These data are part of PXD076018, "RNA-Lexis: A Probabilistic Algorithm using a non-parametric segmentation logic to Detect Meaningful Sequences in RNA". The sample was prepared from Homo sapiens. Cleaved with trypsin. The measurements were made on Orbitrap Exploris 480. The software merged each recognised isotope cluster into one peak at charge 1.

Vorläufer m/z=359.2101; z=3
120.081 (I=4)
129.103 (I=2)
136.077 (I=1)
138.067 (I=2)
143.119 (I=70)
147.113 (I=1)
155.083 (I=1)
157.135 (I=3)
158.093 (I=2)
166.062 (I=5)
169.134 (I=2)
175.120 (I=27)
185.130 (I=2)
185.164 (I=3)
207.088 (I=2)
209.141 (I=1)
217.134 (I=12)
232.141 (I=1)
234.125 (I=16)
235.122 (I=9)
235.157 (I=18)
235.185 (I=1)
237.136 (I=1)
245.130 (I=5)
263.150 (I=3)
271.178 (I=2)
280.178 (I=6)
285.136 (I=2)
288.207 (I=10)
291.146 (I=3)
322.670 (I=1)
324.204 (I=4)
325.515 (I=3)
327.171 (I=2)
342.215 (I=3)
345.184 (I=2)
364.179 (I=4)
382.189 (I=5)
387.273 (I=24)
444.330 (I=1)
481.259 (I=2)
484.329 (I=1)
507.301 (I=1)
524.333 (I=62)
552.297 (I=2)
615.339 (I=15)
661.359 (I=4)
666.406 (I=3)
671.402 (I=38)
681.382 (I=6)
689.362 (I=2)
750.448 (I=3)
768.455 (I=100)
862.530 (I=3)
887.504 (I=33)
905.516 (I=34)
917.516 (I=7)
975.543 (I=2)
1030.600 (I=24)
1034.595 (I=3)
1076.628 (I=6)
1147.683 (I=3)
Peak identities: 175.120: y1 +R, 288.207: y2 +I, 387.273: y3 +V, 524.333: y4 +H, 671.402: y5 +F, 768.455: y6 +P, 905.516: y7 +H, 552.297: b4, 689.362: b5 +H, 345.184: b5^2, 158.093: y1-NH3, 271.178: y2-NH3, 507.301: y4-NH3, 143.119: a1, 280.178: a2, 661.359: a5, 209.141: int(HV-CO), 217.134: int(PF-CO), 235.122: int(HP), 237.136: int(HV), 245.130: int(PF), 285.136: int(FH), 382.189: int(HPF), 481.259: int(PFHV), 120.081: imm. F
Possible peptides:
1) (+57.02)-LHPFHVIR (0.80)
Neutral mass: 1074.608 Da